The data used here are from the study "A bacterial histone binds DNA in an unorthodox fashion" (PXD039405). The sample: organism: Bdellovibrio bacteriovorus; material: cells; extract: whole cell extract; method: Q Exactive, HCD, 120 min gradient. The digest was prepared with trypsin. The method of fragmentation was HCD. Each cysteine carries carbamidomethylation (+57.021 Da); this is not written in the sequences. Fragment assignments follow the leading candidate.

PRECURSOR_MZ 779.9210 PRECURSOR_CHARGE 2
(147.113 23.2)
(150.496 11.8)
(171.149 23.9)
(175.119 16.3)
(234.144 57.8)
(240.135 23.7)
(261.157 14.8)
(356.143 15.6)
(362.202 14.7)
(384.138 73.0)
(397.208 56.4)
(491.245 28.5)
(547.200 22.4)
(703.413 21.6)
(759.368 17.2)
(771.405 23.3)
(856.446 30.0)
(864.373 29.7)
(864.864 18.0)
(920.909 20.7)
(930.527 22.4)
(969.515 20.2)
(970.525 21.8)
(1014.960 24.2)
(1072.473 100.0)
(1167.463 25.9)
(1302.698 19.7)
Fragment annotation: [(147.113, "y(1)"), (261.157, "y(2)"), (362.202, "y(3)"), (491.245, "y(4)"), (930.527, "y(8)"), (856.446, "b(7)"), (969.515, "b(8)"), (240.135, "b(2)-H2O"), (771.405, "prec-NH3(2+)"), (970.525, "b(8) M+1")]
Proposed peptides:
1. KEEIEQVLVETNK | confident, 99%
PTMs: none
Chemical formula: C67H115N17O25
Mass error: +1.6 ppm
Share of listed intensity explained: 29%
Cleavages seen: 7 of 12
Source protein: Uncharacterized protein (Bd2795, Q6MJI2)
Organism: Bdellovibrio bacteriovorus
Order not fixed by the main ion series: K1-E5, Q6-V7